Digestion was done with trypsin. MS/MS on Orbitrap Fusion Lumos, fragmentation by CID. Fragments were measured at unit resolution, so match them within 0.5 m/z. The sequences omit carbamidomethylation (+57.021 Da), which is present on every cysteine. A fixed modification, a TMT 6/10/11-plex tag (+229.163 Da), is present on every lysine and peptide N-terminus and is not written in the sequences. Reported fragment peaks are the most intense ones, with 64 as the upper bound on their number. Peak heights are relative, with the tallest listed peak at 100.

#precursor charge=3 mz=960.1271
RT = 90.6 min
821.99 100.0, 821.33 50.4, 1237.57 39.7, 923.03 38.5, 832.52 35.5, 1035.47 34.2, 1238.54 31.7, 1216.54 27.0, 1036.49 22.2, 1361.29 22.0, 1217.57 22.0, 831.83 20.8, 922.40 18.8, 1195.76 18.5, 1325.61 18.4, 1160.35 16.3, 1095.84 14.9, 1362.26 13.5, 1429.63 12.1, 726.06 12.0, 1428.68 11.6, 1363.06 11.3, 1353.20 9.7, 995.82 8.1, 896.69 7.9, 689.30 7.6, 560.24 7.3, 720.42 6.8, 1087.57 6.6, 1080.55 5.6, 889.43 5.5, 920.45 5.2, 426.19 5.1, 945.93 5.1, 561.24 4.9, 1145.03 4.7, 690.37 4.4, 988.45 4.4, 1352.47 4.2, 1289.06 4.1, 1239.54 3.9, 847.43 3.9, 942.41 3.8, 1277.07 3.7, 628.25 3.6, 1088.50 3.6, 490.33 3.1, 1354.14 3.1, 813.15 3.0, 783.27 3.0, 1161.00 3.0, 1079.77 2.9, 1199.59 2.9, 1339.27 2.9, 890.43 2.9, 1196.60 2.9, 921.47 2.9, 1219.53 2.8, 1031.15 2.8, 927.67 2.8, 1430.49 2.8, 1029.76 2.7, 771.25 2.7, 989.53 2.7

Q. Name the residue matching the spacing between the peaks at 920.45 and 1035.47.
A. That is a gap of 115.02, so it matches aspartate (D) (residue mass 115.03).

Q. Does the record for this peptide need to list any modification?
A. No, none to report.

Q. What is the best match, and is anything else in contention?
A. PYTETVDSDGRPDEVVAEEAWQR (99%)

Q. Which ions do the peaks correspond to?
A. y4 560.24; y5 689.30; y7 889.43; y8 988.45; y9 1087.57; y10 1216.54; y12 1428.68; y16++ 922.40; b2 490.33; b4 720.42; b6 920.45; b7 1035.47; b9 1237.57; b11++ 726.06; b13++ 831.83; b15++ 945.93; b16++ 995.82; b17++ 1031.15; b18++ 1095.84; b19++ 1160.35; b20++ 1195.76; y10-NH3 1199.59; b9-H2O 1219.53; y14++ or b5 821.33; y5 M+1 690.37; y7 M+1 890.43; b6 M+1 921.47; y8 M+1 989.53; b7 M+1 1036.49; y9 M+1 1088.50; y10 M+1 1217.57; b9 M+1 1238.54; y12 M+1 1429.63

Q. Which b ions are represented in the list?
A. b2, b4, b6, b7, b9, b11, b13, b15, b16, b17, b18, b19 and b20.

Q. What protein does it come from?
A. Ubiquitin carboxyl-terminal hydrolase 19 (USP19, O94966), residues 611 to 633.